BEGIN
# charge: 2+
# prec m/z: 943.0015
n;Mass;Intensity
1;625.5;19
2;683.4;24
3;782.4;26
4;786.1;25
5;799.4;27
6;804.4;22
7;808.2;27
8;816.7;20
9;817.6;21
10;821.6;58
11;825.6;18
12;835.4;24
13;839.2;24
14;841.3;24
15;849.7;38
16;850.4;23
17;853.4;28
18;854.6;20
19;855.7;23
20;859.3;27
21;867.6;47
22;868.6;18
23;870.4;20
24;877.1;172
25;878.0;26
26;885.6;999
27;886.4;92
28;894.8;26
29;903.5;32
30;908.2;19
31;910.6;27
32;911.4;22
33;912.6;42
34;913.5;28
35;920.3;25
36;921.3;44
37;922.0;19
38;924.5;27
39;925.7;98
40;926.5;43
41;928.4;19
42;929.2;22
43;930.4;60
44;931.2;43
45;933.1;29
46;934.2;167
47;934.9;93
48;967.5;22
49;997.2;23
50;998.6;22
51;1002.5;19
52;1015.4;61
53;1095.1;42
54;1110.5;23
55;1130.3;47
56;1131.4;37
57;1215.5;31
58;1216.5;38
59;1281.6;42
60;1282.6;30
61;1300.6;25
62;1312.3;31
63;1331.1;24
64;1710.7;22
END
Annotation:
  683.4 y6-NH3
  782.4 y7-NH3
  799.4 y7
  821.6 y15^2
  853.4 b8-NH3
  870.4 b8
  885.6 y16^2
  910.6 y8-H2O
  934.2 p-H2O^2
  934.9 p-NH3^2
  998.6 y9-NH3
Candidate sequences: {"DKALQNAESEVAALNRR": 0.99}
PTMs: none | Molecular formula: C77H133N27O28 | Matched intensity: 45% | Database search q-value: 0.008

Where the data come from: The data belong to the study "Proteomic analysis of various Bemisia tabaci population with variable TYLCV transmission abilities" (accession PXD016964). The material is from Bemisia tabaci. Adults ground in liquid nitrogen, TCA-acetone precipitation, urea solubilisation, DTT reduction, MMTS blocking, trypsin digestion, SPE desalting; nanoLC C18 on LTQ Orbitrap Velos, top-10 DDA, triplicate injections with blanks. Conditions of this sample: material: whole adult insects; medium: cotton seedlings. The peptides result from digestion with trypsin. Mass spectrometer used: LTQ Orbitrap Velos. Low-resolution MS/MS; allow 0.5 m/z on fragment masses.